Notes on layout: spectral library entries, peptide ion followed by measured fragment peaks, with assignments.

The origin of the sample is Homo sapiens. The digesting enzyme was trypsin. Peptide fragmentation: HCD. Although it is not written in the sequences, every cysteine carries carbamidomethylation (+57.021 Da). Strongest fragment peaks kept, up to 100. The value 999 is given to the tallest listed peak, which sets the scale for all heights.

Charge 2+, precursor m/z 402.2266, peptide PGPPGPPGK
110.07 = 57
127.08 = 11
127.09 = 153 a2
129.10 = 83 y1-H2O
130.09 = 27 y1-NH3
147.11 = 58 y1
155.08 = 434 b2
175.12 = 40
185.04 = 82
195.11 = 11 int(PP)
204.14 = 53 y2
225.04 = 11
234.12 = 26 b3-H2O
239.09 = 39
239.16 = 459
251.15 = 13
252.14 = 122 b3
270.15 = 28
276.66 = 121 y6^2+
282.96 = 71
283.18 = 27 y3-H2O
284.01 = 27
295.10 = 34
299.06 = 11
301.19 = 103 y3
309.16 = 36 int(GPPG)
325.19 = 999 y7^2+
325.65 = 15
325.99 = 16
349.19 = 79 b4
353.70 = 17 y8^2+
357.96 = 28
375.98 = 58
380.23 = 41 y4-H2O
380.54 = 11
384.98 = 27
398.24 = 270 y4
406.21 = 171 b5
407.21 = 16
437.25 = 15
455.26 = 161 y5
475.27 = 28 a6
503.26 = 112 b6
521.28 = 47
534.30 = 36
552.32 = 631 y6
578.30 = 11
600.31 = 13
618.31 = 27
629.35 = 10
631.36 = 36
635.33 = 38
649.37 = 360 y7
688.38 = 33
703.38 = 36
706.39 = 600 y8
Certainty: 0.99

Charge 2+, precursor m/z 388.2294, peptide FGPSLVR
110.07 = 27
111.05 = 10
120.08 = 965 immonium F
127.09 = 57 int(GP-CO)
129.06 = 32
129.10 = 72
130.09 = 39
132.08 = 27
136.08 = 12
141.10 = 25
143.12 = 25
147.07 = 14
147.11 = 53
149.05 = 10
155.08 = 55 int(GP)
155.12 = 42
157.10 = 45 int(PS-CO)
158.09 = 33 y1-NH3
167.06 = 24
167.08 = 12 int(PS-H2O)
173.13 = 38 int(SL-CO)
175.12 = 275 y1
177.10 = 146 a2
183.11 = 74 int(SL-H2O)
185.09 = 53 int(PS)
185.17 = 24
189.09 = 13
196.15 = 12
196.97 = 15
197.13 = 35
199.18 = 79
200.14 = 316
201.13 = 24 int(SL)
204.14 = 74
205.10 = 111 b2
214.00 = 38
223.07 = 85
225.05 = 40
227.18 = 10
228.14 = 85
232.01 = 34
233.13 = 29
242.00 = 26
247.08 = 30
256.01 = 91
257.16 = 15 y2-NH3
260.20 = 11
266.00 = 14
273.03 = 47
274.02 = 68
274.12 = 12
274.19 = 75 y2
279.17 = 14
282.18 = 14
283.03 = 13
284.01 = 999
285.01 = 11
286.18 = 214 y5^2+
288.21 = 28
298.18 = 14 int(PSL)
299.07 = 85
300.06 = 11
303.21 = 35
313.03 = 627
323.21 = 13
336.20 = 25
338.19 = 25
341.22 = 35
355.07 = 12
363.21 = 42
418.21 = 42
434.25 = 13
435.24 = 387
456.30 = 36 y4-H2O
464.23 = 12
472.29 = 30
474.31 = 636 y4
484.29 = 30
497.26 = 12
531.30 = 35
533.32 = 25
548.33 = 285
549.27 = 49
553.35 = 28 y5-H2O
554.34 = 25 y5-NH3
559.33 = 24
563.34 = 13
571.36 = 502 y5
577.32 = 29
610.38 = 14 y6-H2O
611.36 = 29 y6-NH3
628.39 = 645 y6
662.36 = 54
664.38 = 15
671.40 = 59
Certainty: 0.98

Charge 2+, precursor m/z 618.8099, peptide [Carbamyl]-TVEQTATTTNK
185.09 = 33
187.92 = 17
201.12 = 309 int(VE-CO)
212.10 = 36 int(QT-H2O)
213.09 = 23
226.10 = 32
226.12 = 830 b2-H2O
229.12 = 209 int(VE)
230.11 = 28 int(QT)
240.10 = 175 int(EQ-H2O)
244.13 = 208 b2
244.17 = 44
258.11 = 125 int(EQ)
258.14 = 18
261.16 = 194 y2
279.08 = 20
288.04 = 27
306.05 = 34
309.16 = 27
312.05 = 33
312.15 = 21
330.06 = 211
330.17 = 93
341.14 = 94 int(EQT-H2O)
357.18 = 151 int(VEQ)
359.15 = 29 int(EQT)
362.20 = 236 y3
366.18 = 23
373.17 = 187 b3
385.17 = 22
389.15 = 33
405.65 = 41
412.18 = 32
415.21 = 32
423.72 = 161 y8-H2O^2+
439.23 = 24
440.21 = 28
446.22 = 28 y4-NH3
456.10 = 22
458.22 = 52 int(VEQT)
463.25 = 325 y4
467.22 = 25
470.23 = 43
479.24 = 48
481.95 = 26
486.18 = 35
488.74 = 31 y9-NH3^2+
495.22 = 27
538.27 = 31 y10-NH3^2+
554.31 = 153
564.30 = 469 y5
565.93 = 46
569.27 = 29
575.31 = 317
576.29 = 167
577.95 = 24
584.27 = 95 b5-H2O
601.29 = 368
602.28 = 168 b5
622.84 = 28
627.36 = 26
628.22 = 31
635.34 = 545 y6
655.30 = 53 b6-H2O
718.37 = 52 y7-H2O
736.38 = 999 y7
762.20 = 28
828.41 = 44
829.40 = 51
846.43 = 182 y8-H2O
847.41 = 343 y8-NH3
864.44 = 636 y8
957.48 = 41
958.44 = 104
975.48 = 300 y9-H2O
976.45 = 140 b9
993.48 = 853 y9
1074.53 = 31
1092.56 = 195 y10
Certainty: 0.99